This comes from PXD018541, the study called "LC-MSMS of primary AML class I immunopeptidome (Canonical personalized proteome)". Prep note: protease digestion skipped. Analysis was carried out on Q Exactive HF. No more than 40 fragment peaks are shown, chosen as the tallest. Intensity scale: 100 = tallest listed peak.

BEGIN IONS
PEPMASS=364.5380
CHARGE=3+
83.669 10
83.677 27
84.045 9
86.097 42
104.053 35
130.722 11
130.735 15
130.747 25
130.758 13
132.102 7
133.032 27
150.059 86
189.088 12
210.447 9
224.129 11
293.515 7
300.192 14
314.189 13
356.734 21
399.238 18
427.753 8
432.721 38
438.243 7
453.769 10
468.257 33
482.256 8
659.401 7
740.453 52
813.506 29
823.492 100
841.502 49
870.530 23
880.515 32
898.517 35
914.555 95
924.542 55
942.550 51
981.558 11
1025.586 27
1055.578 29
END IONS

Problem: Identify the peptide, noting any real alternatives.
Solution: RRNTVLTTM
Confidence: near certain, 99%

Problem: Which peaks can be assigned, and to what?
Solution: 150.059 (y1) | 468.257 (y8++) | 314.189 (b5++) | 740.453 (b6) | 841.502 (b7) | 942.550 (b8) | 823.492 (b7-H2O) | 924.542 (b8-H2O) | 813.506 (a7) | 914.555 (a8) | 86.097 (imm(L/I)) | 104.053 (imm(M))

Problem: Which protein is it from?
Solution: Dedicator of cytokinesis protein 8 (DOCK8, Q8NF50), residues 1914 to 1922.

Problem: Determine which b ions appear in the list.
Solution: b5, b6, b7 and b8.

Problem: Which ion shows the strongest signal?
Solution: Identity of m/z 823.492: b7-H2O - the first 7 residues (RRNTVLT), charge 1+ after loss of water.